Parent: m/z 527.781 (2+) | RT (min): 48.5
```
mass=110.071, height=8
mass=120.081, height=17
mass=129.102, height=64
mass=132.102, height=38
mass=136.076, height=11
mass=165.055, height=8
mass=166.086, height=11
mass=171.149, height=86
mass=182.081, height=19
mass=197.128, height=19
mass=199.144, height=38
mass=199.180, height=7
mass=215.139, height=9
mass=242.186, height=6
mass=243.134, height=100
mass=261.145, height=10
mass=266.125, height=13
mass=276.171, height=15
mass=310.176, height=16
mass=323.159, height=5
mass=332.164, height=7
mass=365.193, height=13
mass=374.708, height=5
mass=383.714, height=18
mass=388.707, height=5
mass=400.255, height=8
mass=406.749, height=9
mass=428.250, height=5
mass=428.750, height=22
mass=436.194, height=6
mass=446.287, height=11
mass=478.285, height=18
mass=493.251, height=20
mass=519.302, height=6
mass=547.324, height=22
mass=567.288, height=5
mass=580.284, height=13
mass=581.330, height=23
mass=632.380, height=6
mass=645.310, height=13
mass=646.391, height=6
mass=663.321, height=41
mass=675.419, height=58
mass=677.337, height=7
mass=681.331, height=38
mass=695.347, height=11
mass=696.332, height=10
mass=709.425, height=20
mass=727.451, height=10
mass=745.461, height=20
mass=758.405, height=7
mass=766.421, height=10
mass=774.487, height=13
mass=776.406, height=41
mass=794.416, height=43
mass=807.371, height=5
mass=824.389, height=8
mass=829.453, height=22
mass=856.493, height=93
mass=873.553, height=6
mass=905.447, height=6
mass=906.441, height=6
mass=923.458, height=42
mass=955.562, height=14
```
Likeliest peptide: VQHQSTLEL (confident, 99%)
Mods: none
Calculated monoisotopic mass: 1053.5455 Da
Matched intensity: 34%
Bond coverage: 6 of 8
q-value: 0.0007
Protein match: Alpha-2-antiplasmin (SERPINF2, P08697)
Location: 378-386
Precursor neutral mass: 1053.547 Da
Peak labels:
| m/z | ion |
|---|---|
| 110.071 | imm(H) |
| 132.102 | y1 |
| 243.134 | y2-H2O |
| 261.145 | y2 |
| 332.164 | b6-H2O++ |
| 365.193 | b3 |
| 388.707 | b7-H2O++ |
| 493.251 | b4 |
| 580.284 | b5 |
| 663.321 | b6-H2O |
| 681.331 | b6 |
| 766.421 | a7 |
| 776.406 | b7-H2O |
| 794.416 | b7 |
| 905.447 | b8-H2O |
| 923.458 | b8 |
Probably co-isolated: VVFKGTLKY, 2+, precursor 527.82. Ions: y1 182.081, b2 199.144, y2 310.176, y5 581.330, b6 632.380, y6 709.425, b7 745.461, y7 856.493, b8 873.553, y8 955.562

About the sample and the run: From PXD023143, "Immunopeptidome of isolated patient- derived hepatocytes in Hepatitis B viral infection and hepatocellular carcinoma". Sample origin: Homo sapiens. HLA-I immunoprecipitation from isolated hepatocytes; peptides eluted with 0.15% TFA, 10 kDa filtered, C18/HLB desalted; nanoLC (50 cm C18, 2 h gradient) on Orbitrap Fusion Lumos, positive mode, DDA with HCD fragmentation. The sample: extract: HLA-I bound peptides (immunoprecipitation). Enzyme field: none; sample not digested. The peptide ions were fragmented by HCD; the mass spectrometer was Orbitrap Fusion Lumos.